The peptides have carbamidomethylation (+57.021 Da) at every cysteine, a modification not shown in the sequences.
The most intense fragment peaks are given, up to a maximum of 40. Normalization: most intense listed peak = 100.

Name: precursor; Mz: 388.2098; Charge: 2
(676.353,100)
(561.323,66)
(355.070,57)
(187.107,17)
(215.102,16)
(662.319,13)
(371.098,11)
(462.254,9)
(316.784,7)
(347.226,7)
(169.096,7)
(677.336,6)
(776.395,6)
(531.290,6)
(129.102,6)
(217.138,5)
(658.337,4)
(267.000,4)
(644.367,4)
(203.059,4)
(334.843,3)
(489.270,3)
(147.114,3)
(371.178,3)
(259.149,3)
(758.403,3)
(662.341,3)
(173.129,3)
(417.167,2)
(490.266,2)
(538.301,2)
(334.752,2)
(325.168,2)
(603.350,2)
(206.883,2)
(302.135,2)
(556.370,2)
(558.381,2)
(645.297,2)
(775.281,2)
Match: VDVDSLK
Estimated confidence: low, 50%
Alternative assignments: VDVDSIK - low, 50%
The I/L forms fit the peaks equally well.
Neutral mass: 774.405 Da
Marked peaks (best match):
* 129.102 = y1-H2O
* 147.114 = y1
* 187.107 = a2
* 215.102 = b2
* 302.135 = internal VDS
* 347.226 = y3
* 462.254 = y4
* 561.323 = y5
* 658.337 = y6-H2O
* 676.353 = y6

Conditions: The protease here was trypsin. Tandem mass spectra were obtained on Orbitrap Fusion.